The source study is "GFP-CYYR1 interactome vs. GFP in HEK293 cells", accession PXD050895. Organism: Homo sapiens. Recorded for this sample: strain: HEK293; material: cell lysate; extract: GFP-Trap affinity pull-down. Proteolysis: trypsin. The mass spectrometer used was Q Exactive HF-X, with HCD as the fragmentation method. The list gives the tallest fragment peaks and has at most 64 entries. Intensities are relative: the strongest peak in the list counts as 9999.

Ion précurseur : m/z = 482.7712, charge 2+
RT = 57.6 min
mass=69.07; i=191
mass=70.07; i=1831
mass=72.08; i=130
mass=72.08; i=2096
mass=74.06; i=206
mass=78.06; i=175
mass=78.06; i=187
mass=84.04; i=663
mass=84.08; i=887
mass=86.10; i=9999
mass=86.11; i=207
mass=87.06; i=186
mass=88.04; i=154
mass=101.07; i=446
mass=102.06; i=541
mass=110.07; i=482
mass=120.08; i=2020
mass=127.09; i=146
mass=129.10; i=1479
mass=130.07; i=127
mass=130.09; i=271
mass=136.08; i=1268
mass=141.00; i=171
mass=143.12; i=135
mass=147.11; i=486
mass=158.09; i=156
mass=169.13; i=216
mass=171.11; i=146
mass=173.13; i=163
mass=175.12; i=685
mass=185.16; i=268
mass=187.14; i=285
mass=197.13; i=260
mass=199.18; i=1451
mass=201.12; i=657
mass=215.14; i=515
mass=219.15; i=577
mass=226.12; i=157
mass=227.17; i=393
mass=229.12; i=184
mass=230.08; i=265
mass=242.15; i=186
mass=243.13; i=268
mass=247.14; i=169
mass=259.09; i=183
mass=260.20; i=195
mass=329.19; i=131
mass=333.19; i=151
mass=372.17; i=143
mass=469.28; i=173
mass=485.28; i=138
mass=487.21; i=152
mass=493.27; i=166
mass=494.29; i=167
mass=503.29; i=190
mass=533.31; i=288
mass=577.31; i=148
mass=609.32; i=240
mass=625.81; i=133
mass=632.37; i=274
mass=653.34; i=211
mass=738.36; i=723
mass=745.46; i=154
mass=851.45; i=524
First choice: ILEDSFLK
P(correct): 98%
Modifications: none | Error: +0.2 ppm | Share of listed intensity explained: 58% | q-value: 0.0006 | Species: Homo sapiens | Measured neutral mass: 963.528 Da
Peak annotations: 147.11 = y1; 260.20 = y2; 494.29 = y4; 609.32 = y5; 738.36 = y6; 851.45 = y7; 227.17 = b2; 129.10 = y1-H2O; 130.09 = y1-NH3; 199.18 = a2; 215.14 = int. LE-CO; 243.13 = int. LE; 84.04 = imm E-H2O; 84.08 = imm K-NH3; 86.10 = imm L/I; 88.04 = imm D; 102.06 = imm E; 120.08 = imm F